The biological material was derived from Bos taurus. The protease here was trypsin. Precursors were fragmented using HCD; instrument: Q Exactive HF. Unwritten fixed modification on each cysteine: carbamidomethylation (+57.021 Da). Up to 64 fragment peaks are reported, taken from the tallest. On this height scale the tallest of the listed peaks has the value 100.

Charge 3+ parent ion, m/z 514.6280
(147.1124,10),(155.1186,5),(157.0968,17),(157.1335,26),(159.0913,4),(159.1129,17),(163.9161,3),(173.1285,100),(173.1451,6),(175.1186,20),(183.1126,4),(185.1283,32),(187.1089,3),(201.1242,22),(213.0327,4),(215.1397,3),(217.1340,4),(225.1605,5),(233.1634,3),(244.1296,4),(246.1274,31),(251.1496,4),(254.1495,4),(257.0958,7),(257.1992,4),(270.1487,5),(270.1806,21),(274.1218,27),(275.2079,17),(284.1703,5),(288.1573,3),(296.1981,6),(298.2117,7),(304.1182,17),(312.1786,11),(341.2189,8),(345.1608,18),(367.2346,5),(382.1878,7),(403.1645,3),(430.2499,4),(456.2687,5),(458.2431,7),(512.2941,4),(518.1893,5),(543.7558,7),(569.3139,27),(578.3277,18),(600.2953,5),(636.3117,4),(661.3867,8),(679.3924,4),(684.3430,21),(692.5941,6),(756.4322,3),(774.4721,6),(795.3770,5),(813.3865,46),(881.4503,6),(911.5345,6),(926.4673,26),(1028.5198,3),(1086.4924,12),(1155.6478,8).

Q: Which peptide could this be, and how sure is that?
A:
1. TVSVPFHLALSDKK | 99%

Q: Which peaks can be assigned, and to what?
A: 147.1124 is y1; 173.1285 is a2; 183.1126 is b2-H2O; 187.1089 is y3-NH3 2+; 201.1242 is b2; 257.1992 is y2-H2O; 270.1487 is b3-H2O; 275.2079 is y2; 288.1573 is b3; 298.2117 is internal-LAL; 382.1878 is internal-PFH; 456.2687 is y8 2+; 569.3139 is y10-H2O 2+; 578.3277 is y10 2+; 661.3867 is y6; 679.3924 is internal-PFHLAL; 774.4721 is y7; 911.5345 is y8; 1155.6478 is y10
Probably co-isolated: GVIALCIEDGSIHR (3+), giving 157.0968 is b2; 175.1186 is y1; 270.1806 is b3; 312.1786 is y2; 341.2189 is b4; 512.2941 is y4; 684.3430 is y6; 813.3865 is y7; 926.4673 is y8; 1086.4924 is y9